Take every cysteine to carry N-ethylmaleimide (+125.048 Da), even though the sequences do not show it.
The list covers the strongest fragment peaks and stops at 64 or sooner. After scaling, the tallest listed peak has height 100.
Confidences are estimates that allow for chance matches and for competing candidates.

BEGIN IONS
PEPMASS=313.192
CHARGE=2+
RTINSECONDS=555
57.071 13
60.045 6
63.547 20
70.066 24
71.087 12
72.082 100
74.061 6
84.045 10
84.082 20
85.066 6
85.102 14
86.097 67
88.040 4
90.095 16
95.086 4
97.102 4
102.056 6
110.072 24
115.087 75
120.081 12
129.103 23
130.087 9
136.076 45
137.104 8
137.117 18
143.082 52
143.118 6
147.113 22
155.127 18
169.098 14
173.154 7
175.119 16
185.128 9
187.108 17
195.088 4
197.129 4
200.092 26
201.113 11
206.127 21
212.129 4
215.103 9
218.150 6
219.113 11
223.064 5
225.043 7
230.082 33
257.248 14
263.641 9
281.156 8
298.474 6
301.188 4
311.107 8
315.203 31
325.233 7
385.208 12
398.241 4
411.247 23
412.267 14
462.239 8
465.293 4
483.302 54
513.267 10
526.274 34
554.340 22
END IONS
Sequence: AAASGLK[+8.0142]
Confidence: high
Backbone bonds with an ion: 5 of 6
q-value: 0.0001
Observed mass: 624.369 Da
Order not fixed by the main ion series: G5-L6
Assigned peaks:
- y1, 155.127
- y3, 325.233
- y4, 412.267
- y5, 483.302
- y6, 554.340
- b2, 143.082
- y1-H2O, 137.117
- y5-H2O, 465.293
- a2, 115.087
- immonium S, 60.045
- immonium L/I, 86.097

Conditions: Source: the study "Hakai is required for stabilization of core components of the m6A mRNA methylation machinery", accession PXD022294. Sample species: Drosophila melanogaster. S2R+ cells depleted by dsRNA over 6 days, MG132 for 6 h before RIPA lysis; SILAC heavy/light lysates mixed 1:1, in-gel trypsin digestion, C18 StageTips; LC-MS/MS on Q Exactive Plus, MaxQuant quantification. Digestion enzyme: trypsin. Instrument: Q Exactive Plus (fragmentation by HCD).